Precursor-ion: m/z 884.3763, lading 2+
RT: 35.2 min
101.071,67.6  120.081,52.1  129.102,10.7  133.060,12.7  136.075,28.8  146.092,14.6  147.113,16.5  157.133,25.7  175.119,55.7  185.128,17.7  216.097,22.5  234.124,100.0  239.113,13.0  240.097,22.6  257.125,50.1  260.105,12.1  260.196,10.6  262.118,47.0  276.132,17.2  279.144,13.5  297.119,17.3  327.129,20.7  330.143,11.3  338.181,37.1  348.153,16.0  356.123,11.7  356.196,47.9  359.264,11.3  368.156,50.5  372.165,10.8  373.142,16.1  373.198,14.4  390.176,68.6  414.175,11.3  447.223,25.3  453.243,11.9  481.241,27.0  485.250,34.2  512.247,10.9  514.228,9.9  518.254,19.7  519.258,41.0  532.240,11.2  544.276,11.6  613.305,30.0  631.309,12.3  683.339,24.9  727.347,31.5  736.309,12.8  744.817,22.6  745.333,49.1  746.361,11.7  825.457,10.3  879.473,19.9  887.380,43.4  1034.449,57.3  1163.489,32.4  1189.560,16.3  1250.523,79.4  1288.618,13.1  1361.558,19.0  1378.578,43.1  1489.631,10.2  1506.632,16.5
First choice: NFQQSEFC(+57.02)NQFYR
Probability correct: 0.99
Close rivals: none in contention
Modified residues: carbamidomethylation on C8 | Calculated monoisotopic mass: 1766.7471 Da | Error: -5.1 ppm | Cleavages seen: 11 of 12 | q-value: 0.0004 | From protein: Protein EXPORTIN 1A (XPO1, Q9SMV6) | Taxon: Arabidopsis thaliana | Observed mass: 1766.738 Da
Peak labels:
mz,ion
175.119,y1
338.181,y2
485.250,y3
613.305,y4
727.347,y5
887.380,y6
1034.449,y7
1163.489,y8
1250.523,y9
1378.578,y10
1506.632,y11
262.118,b2
390.176,b3
1361.558,y10-NH3
744.817,y11-H2O^2
372.165,b3-H2O
234.124,a2
216.097,internal QS
257.125,internal QQ
276.132,internal FQ
101.071,Imm-Q
120.081,Imm-F
136.075,Imm-Y

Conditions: Material from Arabidopsis thaliana was analysed. The sample: material: anthers; time: flower stage 12-15; genotype: wild type; extract: anti-FLAG immunoprecipitation. Protein digestion was performed with trypsin. Instrument used: LTQ. Fragmentation used: HCD.